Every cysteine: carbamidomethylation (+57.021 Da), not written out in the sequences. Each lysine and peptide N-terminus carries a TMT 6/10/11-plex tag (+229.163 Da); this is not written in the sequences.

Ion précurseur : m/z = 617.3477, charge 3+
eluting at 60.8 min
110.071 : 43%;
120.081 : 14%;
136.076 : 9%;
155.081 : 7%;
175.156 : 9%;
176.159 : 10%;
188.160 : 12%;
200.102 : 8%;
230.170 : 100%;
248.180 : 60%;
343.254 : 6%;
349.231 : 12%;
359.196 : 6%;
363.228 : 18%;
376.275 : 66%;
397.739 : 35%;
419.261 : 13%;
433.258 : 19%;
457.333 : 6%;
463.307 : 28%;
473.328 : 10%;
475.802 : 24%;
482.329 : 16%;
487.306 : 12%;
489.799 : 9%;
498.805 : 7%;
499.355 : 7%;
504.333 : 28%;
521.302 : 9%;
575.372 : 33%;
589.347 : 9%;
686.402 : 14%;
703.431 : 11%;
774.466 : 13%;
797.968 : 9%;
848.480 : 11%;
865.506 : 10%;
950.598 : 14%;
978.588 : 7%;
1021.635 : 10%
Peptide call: LRPES(+79.97)ALAQAQK
Est. probability: 99%
Not ruled out: none close
Precursor error: -0.8 ppm
Intensity explained: 56%
Bond coverage: 8 of 11
From protein: Mitochondrial import receptor subunit TOM70 (TOMM70, O94826)
Position in protein: 430-441
Residues the ladder does not order: P3-E4, S5-L7
Ions assigned:
- y1, 376.275
- y2, 504.333
- y3, 575.372
- y4, 703.431
- y5, 774.466
- b1, 343.254
- b2, 499.355
- b4^2+, 363.228
- y2-NH3, 487.306
- y4-NH3, 686.402
- b2-NH3, 482.329
- b5-H3PO4^2+, 397.739
- b6-H3PO4, 865.506
- b6-H3PO4^2+, 433.258
- b7-H3PO4, 978.588
- b7-H3PO4^2+, 489.799
- b9-H3PO4^2+, 589.347
- internal AQ, 200.102
- tag ion, 230.170

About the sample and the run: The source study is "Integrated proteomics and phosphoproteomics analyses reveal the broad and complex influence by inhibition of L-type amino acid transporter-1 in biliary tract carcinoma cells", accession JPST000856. The sample was taken from Homo sapiens. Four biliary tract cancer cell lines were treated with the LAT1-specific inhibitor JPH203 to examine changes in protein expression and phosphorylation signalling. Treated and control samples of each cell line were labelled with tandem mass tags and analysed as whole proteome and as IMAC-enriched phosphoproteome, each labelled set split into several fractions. Sample details: strain: KKU-213; material: biliary tract cancer cells; extract: IMAC phosphopeptide enrichment. Proteins were proteolysed with trypsin. The peptides were measured on Q Exactive.